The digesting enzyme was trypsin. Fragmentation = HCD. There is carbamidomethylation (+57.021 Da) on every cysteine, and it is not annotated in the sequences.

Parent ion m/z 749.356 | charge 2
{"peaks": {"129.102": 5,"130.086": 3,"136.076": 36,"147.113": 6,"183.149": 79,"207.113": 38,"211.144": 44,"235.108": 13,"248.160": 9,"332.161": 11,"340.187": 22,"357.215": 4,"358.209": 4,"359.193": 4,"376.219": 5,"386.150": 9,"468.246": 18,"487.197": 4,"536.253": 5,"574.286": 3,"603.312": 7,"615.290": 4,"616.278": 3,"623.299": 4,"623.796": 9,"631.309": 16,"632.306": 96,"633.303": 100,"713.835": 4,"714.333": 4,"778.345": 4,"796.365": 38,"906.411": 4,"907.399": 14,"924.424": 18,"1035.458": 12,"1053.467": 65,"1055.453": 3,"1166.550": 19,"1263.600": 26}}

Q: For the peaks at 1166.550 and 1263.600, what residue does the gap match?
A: A residue mass of 97.053, that of proline (P), matches the observed gap of 97.050.

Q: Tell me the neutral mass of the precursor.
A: 1496.697 Da, calculated as (m/z − 1.00728) × 2.

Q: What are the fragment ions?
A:
147.11 → y1+
248.16 → y2+
376.22 → y3+
536.25 → y4+
633.30 → y5+
796.37 → y6+
924.42 → y7+
1053.47 → y8+
1166.55 → y9+
1263.60 → y10+
632.31 → y10++
713.84 → y11++
235.11 → b2+
332.16 → b3+
574.29 → b5+
129.10 → y1-H2O+
130.09 → y1-NH3+
358.21 → y3-H2O+
359.19 → y3-NH3+
615.29 → y5-H2O+
616.28 → y5-NH3+
906.41 → y7-H2O+
907.40 → y7-NH3+
1035.46 → y8-H2O+
623.30 → y10-H2O++
623.80 → y10-NH3++
207.11 → a2+
183.15 → PI-CO internal
211.14 → PI internal
340.19 → PIE internal
386.15 → PCQ internal
468.25 → PIEQ internal
487.20 → PCQT internal
631.31 → PIEQY internal
136.08 → immonium Y
714.33 → y11++ iso1

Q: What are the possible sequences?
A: AYPIEQYPCQTK - almost certain, 99%